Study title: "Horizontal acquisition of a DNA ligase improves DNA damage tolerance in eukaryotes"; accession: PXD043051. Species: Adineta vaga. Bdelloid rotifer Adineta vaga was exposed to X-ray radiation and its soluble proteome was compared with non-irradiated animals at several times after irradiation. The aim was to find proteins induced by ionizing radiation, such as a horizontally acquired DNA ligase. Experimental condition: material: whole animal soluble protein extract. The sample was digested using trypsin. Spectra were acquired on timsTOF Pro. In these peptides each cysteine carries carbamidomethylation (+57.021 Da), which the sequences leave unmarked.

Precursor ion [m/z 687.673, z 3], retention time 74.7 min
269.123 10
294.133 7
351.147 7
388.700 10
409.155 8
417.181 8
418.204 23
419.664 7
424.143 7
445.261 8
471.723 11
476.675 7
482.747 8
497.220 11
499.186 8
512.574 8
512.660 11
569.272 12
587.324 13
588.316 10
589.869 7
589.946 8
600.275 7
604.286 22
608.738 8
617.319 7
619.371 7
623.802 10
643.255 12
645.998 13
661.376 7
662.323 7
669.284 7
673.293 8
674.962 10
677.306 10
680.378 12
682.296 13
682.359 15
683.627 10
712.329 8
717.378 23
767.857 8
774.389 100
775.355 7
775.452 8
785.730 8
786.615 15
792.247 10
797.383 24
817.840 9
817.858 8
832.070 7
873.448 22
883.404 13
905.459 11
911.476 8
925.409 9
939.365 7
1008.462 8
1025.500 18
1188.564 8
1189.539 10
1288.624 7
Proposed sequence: KYYNLDIDYVGIWNER (prob. 0.99)
PTMs: none; Intensity explained: 38%; Bond coverage: 9 of 15; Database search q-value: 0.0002; Observed mass: 2059.997 Da; Stretches of unproven order: K1-N4, I7-D8, N14-R16
Interpreted peaks:
y(3)+	418.204
y(4)+	604.286
y(5)+	717.378
y(6)+	774.389
y(7)+	873.448
b(4)+	569.272
b(5)+	682.359
b(6)+	797.383
b(8)+	1025.500
b(9)+	1188.564
y(4)-NH3++	294.133
b(8)-NH3+	1008.462